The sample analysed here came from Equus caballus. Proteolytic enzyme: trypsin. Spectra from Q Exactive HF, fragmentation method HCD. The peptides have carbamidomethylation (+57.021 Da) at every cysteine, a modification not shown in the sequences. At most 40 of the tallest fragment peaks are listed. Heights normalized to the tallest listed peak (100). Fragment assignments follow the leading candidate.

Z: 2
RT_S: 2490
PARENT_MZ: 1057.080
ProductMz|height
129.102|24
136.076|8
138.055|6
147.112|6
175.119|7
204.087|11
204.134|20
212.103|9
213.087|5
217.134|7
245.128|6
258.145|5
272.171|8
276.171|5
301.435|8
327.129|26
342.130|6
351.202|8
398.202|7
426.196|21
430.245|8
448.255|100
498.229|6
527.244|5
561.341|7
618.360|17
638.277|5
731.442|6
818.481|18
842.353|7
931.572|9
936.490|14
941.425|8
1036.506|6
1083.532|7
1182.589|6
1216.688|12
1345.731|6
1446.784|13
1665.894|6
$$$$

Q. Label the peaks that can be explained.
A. y4 (448.255); int. PND (327.129); y1-H2O (129.102); int. PNDV (426.196); y2 (204.134); y8 (818.481); y6 (618.360); y18^2 (936.490); y14 (1446.784); y12 (1216.688); y9 (931.572); int. PN (212.103); y3 (351.202); y4-H2O (430.245); y5 (561.341); int. PF-CO (217.134); b10 (1083.532); y7 (731.442); b11 (1182.589); int. PF (245.128); y13 (1345.731); b16 (1665.894); y1 (147.112); int. PNDVT (527.244); int. SLG (258.145)

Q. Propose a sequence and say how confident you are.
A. KLPNDVTEGEVISLGLPFGK
How sure: 0.99

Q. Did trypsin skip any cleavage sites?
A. Yes, 1: after K1.

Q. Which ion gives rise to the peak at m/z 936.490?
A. The ion at m/z 936.490 is y18^2, corresponding to the last 18 residues (PNDVTEGEVISLGLPFGK), charge 2+.

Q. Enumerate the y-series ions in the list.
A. y1, y2, y3, y4, y5, y6, y7, y8, y9, y12, y13, y14 and y18.